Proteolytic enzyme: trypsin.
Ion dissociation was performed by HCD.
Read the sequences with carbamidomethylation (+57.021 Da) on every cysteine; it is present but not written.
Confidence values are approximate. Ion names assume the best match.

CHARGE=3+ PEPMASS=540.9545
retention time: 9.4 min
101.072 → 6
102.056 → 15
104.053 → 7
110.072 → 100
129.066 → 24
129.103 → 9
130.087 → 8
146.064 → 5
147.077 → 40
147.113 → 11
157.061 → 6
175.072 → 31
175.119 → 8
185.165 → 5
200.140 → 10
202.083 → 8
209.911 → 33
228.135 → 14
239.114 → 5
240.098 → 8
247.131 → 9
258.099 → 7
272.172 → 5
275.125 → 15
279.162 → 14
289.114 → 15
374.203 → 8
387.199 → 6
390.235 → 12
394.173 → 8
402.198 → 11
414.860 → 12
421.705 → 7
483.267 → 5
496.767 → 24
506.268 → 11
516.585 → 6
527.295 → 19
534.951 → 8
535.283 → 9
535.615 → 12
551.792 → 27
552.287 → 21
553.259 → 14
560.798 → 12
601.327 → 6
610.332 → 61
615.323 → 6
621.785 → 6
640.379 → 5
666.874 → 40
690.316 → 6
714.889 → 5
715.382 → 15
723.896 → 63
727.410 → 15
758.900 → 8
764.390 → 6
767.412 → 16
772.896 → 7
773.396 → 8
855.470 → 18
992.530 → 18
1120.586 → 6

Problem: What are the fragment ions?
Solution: y1 +K 147.113, y4 +SGV 390.235, y5 +H 527.295, y6 +I 640.379, y7 +S 727.410, y8 +Q 855.470, y9 +H 992.530, y9++ 496.767, y10 +Q 1120.586, y10++ 560.798, y11++ +V 610.332, y12++ +L 666.874, y13++ +N 723.896, y14++ +S 767.412, b2 +SS 175.072, b3 +N 289.114, b4 +L 402.198, y1-H2O 129.103, y1-NH3 130.087, y10-H2O++ 551.792, y10-NH3++ 552.287, y11-H2O++ 601.327, y13-H2O++ 714.889, y13-NH3++ 715.382, y14-NH3++ 758.900, b2-H2O 157.061, a2 147.077, a4 374.203, prec-H2O+++ 534.951, prec-NH3+++ 535.283, NL-CO internal 200.140, SN internal 202.083, NL internal 228.135, immonium Q 101.072, immonium H 110.072, prec-NH3+++ isotope 535.615

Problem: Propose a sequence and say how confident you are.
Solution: SSNLVQHQSIHSGVK 99%